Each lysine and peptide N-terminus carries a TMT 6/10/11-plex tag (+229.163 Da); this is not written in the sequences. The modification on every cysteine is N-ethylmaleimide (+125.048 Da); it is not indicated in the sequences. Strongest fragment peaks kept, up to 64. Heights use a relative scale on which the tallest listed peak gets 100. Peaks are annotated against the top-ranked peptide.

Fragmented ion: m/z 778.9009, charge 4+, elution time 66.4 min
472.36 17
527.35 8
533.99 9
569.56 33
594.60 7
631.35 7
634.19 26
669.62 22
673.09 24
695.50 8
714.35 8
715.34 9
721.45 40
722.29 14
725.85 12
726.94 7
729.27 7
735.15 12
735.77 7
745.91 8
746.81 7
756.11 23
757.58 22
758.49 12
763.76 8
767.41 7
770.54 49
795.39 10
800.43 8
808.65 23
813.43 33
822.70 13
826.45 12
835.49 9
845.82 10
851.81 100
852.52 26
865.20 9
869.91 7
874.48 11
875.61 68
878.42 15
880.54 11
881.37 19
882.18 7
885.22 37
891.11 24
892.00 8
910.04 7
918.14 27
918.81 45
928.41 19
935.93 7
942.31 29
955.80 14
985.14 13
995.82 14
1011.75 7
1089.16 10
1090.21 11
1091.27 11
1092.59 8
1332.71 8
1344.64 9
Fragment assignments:
y4	472.36
y6 +QD	715.34
y7 +Y	878.42
y11	1344.64
y11(2+)	673.09
y14(2+) +SIV	822.70
y15(2+) +H	891.11
y15(3+)	594.60
y17(2+) +LQ	1011.75
y18(3+) +Y	729.27
b5	631.35
b8 +PAE	928.41
b11 +YLQ	1332.71
b14(2+) +HSI	835.49
b15(2+) +V	885.22
b19(3+)	745.91
b22(3+) +YQD	881.37
y14-18(2+)	813.43
b14-18(2+)	826.45
Peptide call: SAVSGPAEYLQHSIVPTMHYQDSLPR
Posterior probability: 99%
Modifications: only the fixed ones
Formula: C135[13C]4H215N36[15N]O42S
Monoisotopic mass: 3111.5651 Da
Backbone bonds with an ion: 10 of 25
Source protein: Carnitine O-palmitoyltransferase 2, mitochondrial (Cpt2, P52825)
Location: 26-51
Protein's organism: Mus musculus
Measured neutral mass: 3111.574 Da

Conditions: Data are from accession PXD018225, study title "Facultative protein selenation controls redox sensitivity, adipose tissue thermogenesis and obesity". Sample origin: Mus musculus. Tissue homogenized with TCEP and iodoacetamide or NEM alkylation, LysC/trypsin digestion, C18 SPE; nanoLC C18 180 min gradient, data-dependent MS/MS on Orbitrap (Fusion/Velos), some experiments with TMT SPS-MS3 quantitation. Enzyme used for proteolysis: trypsin. Measured on LTQ Orbitrap Velos (CID). Fragment masses are of low resolution, good to about 0.5 m/z.